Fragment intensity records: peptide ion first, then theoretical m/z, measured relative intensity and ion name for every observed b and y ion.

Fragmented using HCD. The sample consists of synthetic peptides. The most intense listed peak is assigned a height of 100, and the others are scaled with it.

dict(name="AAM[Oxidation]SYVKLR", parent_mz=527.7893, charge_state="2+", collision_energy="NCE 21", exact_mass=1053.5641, peakList=[(456.7522,100,"y7(2+)"),(765.4617,55,"y6"),(492.2708,44,"y8(2+)"),(515.3664,42,"y4"),(678.4297,20,"y5"),(912.4971,17,"y7"),(416.2980,16,"y3"),(880.4597,15,"b8"),(290.1169,15,"b3"),(288.2030,9,"y2"),(175.1190,8,"y1"),(143.0815,4,"b2")])

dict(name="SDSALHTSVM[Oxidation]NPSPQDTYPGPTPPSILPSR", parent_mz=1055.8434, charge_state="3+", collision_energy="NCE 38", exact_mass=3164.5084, peakList=[(1218.6841,100,"y12"),(866.5094,58,"y8"),(433.7584,40,"y8(2+)"),(359.2037,27,"y3"),(769.4567,23,"y7"),(1121.6313,19,"y11"),(611.2784,19,"b6"),(175.1190,18,"y1"),(472.2878,14,"y4"),(712.3260,14,"b7"),(1159.5048,13,"b11"),(1045.4619,11,"b10"),(672.4039,10,"y6"),(898.4265,10,"b9"),(799.3581,9,"b8"),(1064.6099,9,"y10"),(385.2320,7,"y7(2+)"),(967.5571,6,"y9"),(1343.5896,6,"b13")])

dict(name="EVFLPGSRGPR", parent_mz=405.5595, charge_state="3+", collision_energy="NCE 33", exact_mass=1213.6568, peakList=[(363.7039,100,"y7(2+)"),(493.7802,30,"y9(2+)"),(420.2459,17,"y8(2+)"),(175.1190,13,"y1"),(726.4006,9,"y7"),(315.1775,5,"y6(2+)"),(329.1932,4,"y3"),(229.1183,3,"b2"),(543.3143,2,"y10(2+)"),(286.6668,1,"y5(2+)")])

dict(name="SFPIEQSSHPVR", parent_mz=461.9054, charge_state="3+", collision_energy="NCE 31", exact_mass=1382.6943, peakList=[(371.2401,100,"y3"),(939.4643,95,"y8"),(682.3631,54,"y6"),(575.3042,51,"y10(2+)"),(810.4217,47,"y7"),(526.7778,46,"y9(2+)"),(470.2358,44,"y8(2+)"),(595.3311,23,"y5"),(508.2990,21,"y4"),(235.1077,19,"b2"),(175.1190,18,"y1"),(1052.5483,17,"y9"),(405.7145,11,"y7(2+)"),(341.6852,6,"y6(2+)"),(254.6532,6,"y4(2+)"),(186.1237,5,"y3(2+)"),(274.1874,4,"y2"),(298.1692,2,"y5(2+)")])

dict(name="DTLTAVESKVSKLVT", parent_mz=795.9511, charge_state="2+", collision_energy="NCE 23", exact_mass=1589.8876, peakList=[(736.4219,100,"b14(2+)"),(686.8878,40,"b13(2+)"),(601.3192,10,"b6"),(431.2137,9,"b4"),(502.2508,7,"b5"),(990.5830,5,"y9"),(730.3618,5,"b7"),(631.3718,5,"y12(2+)"),(630.3457,5,"b12(2+)"),(1089.6514,4,"y10"),(861.5404,4,"y8"),(1044.5571,4,"b10"),(330.1660,4,"b3"),(547.3450,4,"y5"),(738.4376,4,"y14(2+)"),(1131.5892,3,"b11"),(217.0819,3,"b2"),(687.9138,3,"y13(2+)"),(460.3130,3,"y4"),(1160.6885,3,"y11"),(646.4134,3,"y6"),(219.1339,3,"y2"),(332.2180,2,"y3"),(817.3938,2,"b8"),(580.8479,2,"y11(2+)"),(1259.6842,2,"b12"),(1261.7362,1,"y12"),(945.4888,1,"b9"),(545.3293,1,"y10(2+)"),(120.0655,1,"y1"),(566.2982,1,"b11(2+)")])

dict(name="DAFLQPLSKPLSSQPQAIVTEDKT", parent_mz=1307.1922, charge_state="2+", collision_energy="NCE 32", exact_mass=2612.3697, peakList=[(334.1397,100,"b3"),(447.2238,50,"b4"),(593.2777,36,"y5"),(692.3461,29,"y6"),(1020.0546,26,"y19(2+)"),(1101.5786,26,"y10"),(575.2824,21,"b5"),(248.1605,17,"y2"),(363.1874,12,"y3"),(805.4302,12,"y7"),(805.4329,12,"b15(2+)"),(492.2300,8,"y4"),(876.4673,8,"y8"),(872.4512,7,"b8"),(785.4192,7,"b7"),(1613.8381,6,"y15"),(672.3351,6,"b6"),(187.0713,6,"b2"),(904.9807,5,"b17(2+)"),(1512.8057,4,"b14"),(1011.0569,4,"b19(2+)"),(1140.6259,3,"y21(2+)"),(1316.6692,3,"y12"),(1249.6787,3,"y23(2+)"),(1000.5462,3,"b9"),(961.5227,2,"b18(2+)"),(914.9862,2,"y17(2+)"),(1403.7013,2,"y13"),(807.4227,2,"y15(2+)"),(1210.6830,2,"b11"),(871.4702,2,"y16(2+)"),(1004.5259,2,"y9"),(1097.5990,1,"b10"),(1229.6372,1,"y11")])

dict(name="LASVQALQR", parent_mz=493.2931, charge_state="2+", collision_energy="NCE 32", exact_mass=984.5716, peakList=[(801.4577,100,"y7"),(615.3573,94,"y5"),(185.1284,49,"b2"),(487.2987,48,"y4"),(872.4948,32,"y8"),(175.1190,30,"y1"),(714.4257,29,"y6"),(416.2616,19,"y3"),(272.1605,13,"b3"),(303.1775,9,"y2"),(308.1823,5,"y5(2+)"),(357.7165,5,"y6(2+)")])

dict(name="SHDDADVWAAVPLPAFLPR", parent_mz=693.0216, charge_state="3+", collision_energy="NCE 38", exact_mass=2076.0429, peakList=[(910.5509,100,"y8"),(740.2845,52,"b7"),(700.4141,31,"y6"),(641.2162,22,"b6"),(997.4010,13,"b9"),(463.6856,10,"b8(2+)"),(350.7107,9,"y6(2+)"),(926.3639,9,"b8"),(1068.4381,9,"b10"),(175.1190,8,"y1"),(532.3242,7,"y4"),(272.1717,7,"y2"),(603.3613,6,"y5"),(225.0982,5,"b2"),(813.4981,4,"y7"),(1009.6193,4,"y9"),(1080.6564,4,"y10"),(499.2041,3,"b9(2+)"),(526.1892,3,"b5"),(455.1521,2,"b4")])

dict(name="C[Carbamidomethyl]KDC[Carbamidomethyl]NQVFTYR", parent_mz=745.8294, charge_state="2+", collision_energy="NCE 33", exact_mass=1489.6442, peakList=[(1202.5259,100,"y9"),(586.2984,48,"y4"),(1087.4989,42,"y8"),(439.2299,31,"y3"),(685.3668,26,"y5"),(665.8141,24,"y10(2+)"),(175.1190,24,"y1"),(289.1329,23,"b2"),(927.4683,23,"y7"),(813.4254,19,"y6"),(404.1598,19,"b3"),(338.1823,14,"y2"),(678.2334,6,"b5"),(905.3604,5,"b7"),(1052.4288,4,"b8"),(564.1905,3,"b4"),(806.2920,3,"b6"),(1330.6208,2,"y10")])

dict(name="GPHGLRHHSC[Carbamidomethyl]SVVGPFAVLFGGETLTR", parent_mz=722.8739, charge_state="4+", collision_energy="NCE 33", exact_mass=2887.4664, peakList=[(733.3839,100,"y7"),(880.4523,87,"y8"),(741.3625,82,"b14(2+)"),(898.9417,81,"b17(2+)"),(863.4232,57,"b16(2+)"),(712.8519,33,"b13(2+)"),(676.3624,32,"y6"),(948.4760,31,"b18(2+)"),(993.5364,30,"y9"),(175.1190,28,"y1"),(663.3176,24,"b12(2+)"),(494.5775,15,"b14(3+)"),(526.9284,11,"b15(3+)"),(490.2984,11,"y4"),(155.0815,9,"b2"),(613.7834,8,"b11(2+)"),(892.4649,7,"b8"),(276.1666,7,"y2"),(619.3409,7,"y5"),(955.4957,5,"y18(2+)"),(1005.0179,5,"b19(2+)"),(1092.6047,5,"y10"),(1424.6964,5,"b13"),(979.4969,5,"b9"),(789.8890,4,"b15(2+)"),(599.6302,4,"b17(3+)"),(389.2507,4,"y3"),(575.9512,4,"b16(3+)"),(757.3848,4,"b22(3+)"),(999.0117,4,"y19(2+)"),(570.2674,3,"b10(2+)")])

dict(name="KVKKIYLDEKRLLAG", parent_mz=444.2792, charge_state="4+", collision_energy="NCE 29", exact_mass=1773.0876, peakList=[(393.7452,100,"y7(2+)"),(589.3324,52,"y10(2+)"),(494.8131,44,"b8(2+)"),(147.0764,31,"y2"),(549.3382,30,"y14(3+)"),(507.8008,26,"y9(2+)"),(543.3468,23,"b13(3+)"),(516.3154,18,"y13(3+)"),(645.8745,16,"y11(2+)"),(329.2239,14,"y6(2+)"),(709.9219,14,"y12(2+)"),(529.3456,13,"y5"),(228.1707,11,"b2"),(451.2587,11,"y8(2+)"),(299.2260,10,"b5(2+)"),(467.9574,10,"b11(3+)"),(567.0258,9,"b14(3+)"),(356.2656,8,"b3"),(901.5101,7,"y8"),(484.3606,7,"b4"),(380.7576,6,"b6(2+)"),(505.6521,6,"b12(3+)"),(437.2997,5,"b7(2+)"),(559.3344,5,"b9(2+)"),(657.4406,5,"y6"),(786.4832,5,"y7"),(701.4324,4,"b11(2+)"),(242.6839,4,"b4(2+)"),(597.4446,3,"b5"),(1014.5942,3,"y9"),(430.9187,3,"y11(3+)"),(623.3819,3,"b10(2+)"),(760.5080,2,"b6"),(773.9694,2,"y13(2+)"),(260.1605,2,"y3"),(1177.6576,2,"y10"),(473.6170,2,"y12(3+)")])

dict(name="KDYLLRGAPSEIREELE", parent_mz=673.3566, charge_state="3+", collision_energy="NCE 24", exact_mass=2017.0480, peakList=[(945.4838,100,"y16(2+)"),(887.9703,51,"y15(2+)"),(148.0604,17,"y1"),(551.2748,17,"y9(2+)"),(749.8966,16,"y13(2+)"),(806.4387,15,"y14(2+)"),(459.2638,15,"b8(2+)"),(936.0047,13,"b16(2+)"),(244.1292,11,"b2"),(879.4626,8,"b15(2+)"),(615.8275,8,"b11(2+)"),(1101.5422,8,"y9"),(261.1445,7,"y2"),(788.4149,6,"y6"),(917.5203,6,"b8"),(693.3546,5,"y12(2+)"),(395.2345,3,"b6(2+)"),(507.7902,3,"b9(2+)"),(1004.4895,3,"y8"),(407.1925,3,"b3"),(672.3695,2,"b12(2+)"),(675.3308,2,"y5"),(520.2766,2,"b4"),(814.9414,2,"b14(2+)"),(423.7452,1,"b7(2+)")])